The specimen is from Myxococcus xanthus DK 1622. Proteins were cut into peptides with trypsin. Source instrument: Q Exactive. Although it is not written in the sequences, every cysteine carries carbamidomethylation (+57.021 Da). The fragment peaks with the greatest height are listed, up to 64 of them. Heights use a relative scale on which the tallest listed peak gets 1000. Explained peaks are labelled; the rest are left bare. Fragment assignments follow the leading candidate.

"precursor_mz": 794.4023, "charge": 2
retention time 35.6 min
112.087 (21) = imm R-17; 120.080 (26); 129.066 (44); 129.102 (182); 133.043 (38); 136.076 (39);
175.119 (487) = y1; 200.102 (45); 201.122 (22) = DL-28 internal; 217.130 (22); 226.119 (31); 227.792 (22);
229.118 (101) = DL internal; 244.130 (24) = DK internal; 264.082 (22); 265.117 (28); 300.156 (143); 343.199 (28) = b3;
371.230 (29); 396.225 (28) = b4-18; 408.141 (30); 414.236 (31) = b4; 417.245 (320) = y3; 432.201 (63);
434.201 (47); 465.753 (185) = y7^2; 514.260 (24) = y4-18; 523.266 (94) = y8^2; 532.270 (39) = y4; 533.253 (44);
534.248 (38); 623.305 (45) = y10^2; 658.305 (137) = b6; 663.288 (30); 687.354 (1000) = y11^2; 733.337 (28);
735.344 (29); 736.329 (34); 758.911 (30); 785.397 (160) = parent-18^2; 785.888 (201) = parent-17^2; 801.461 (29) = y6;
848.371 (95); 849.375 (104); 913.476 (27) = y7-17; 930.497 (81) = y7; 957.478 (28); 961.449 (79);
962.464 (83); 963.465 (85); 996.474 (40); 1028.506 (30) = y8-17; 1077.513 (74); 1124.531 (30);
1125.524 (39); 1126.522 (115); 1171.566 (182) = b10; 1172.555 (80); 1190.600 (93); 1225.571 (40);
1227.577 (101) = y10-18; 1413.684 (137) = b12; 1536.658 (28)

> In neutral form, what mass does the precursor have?
1586.790 Da, which is the difference m/z − 1.00728 multiplied by 2.

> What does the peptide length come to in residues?
13 residues long.

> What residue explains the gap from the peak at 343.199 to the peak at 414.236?
Measured gap 71.037 versus residue mass 71.037: a match to alanine (A).

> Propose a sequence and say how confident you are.
#1 VDKAEDELRDLER [almost certain, 99%]

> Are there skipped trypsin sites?
2 altogether: after K3 and R9.

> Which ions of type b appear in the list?
b3, b4, b6, b10 and b12.

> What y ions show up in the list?
y1, y3, y4, y6, y7, y8, y10 and y11.